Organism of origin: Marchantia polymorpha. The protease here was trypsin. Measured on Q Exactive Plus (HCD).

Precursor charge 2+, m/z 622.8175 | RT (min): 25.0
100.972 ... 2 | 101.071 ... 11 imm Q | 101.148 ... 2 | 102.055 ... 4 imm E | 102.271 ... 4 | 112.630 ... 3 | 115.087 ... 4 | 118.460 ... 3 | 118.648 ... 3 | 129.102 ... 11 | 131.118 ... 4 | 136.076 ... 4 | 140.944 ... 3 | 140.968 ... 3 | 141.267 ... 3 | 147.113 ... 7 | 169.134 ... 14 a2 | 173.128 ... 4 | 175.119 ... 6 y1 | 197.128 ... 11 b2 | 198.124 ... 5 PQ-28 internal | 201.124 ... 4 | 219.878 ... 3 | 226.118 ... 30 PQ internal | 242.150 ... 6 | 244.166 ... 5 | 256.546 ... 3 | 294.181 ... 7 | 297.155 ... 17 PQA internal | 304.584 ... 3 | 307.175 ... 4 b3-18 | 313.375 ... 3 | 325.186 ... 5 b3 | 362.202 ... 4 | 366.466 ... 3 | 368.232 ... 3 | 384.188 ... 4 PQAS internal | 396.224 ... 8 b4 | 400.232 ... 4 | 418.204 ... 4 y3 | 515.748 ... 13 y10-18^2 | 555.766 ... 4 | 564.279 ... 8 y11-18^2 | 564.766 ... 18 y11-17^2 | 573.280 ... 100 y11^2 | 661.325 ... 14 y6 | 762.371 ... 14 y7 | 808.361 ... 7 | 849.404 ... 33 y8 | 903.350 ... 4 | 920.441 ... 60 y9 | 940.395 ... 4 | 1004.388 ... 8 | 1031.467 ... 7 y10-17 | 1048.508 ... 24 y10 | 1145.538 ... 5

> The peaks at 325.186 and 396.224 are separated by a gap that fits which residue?
The two peaks differ by 71.038; this matches alanine (A), residue mass 71.037.

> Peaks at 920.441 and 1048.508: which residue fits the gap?
A difference of 128.067 is observed; it matches glutamine (Q), residue mass 128.059.

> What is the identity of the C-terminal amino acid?
Residue: arginine (R).

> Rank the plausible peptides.
VPQASTSGVNER
Confidence in the match: 99%

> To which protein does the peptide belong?
Uncharacterized protein (AXG93_1335s1350, A0A176W7E2), residues 51 to 62.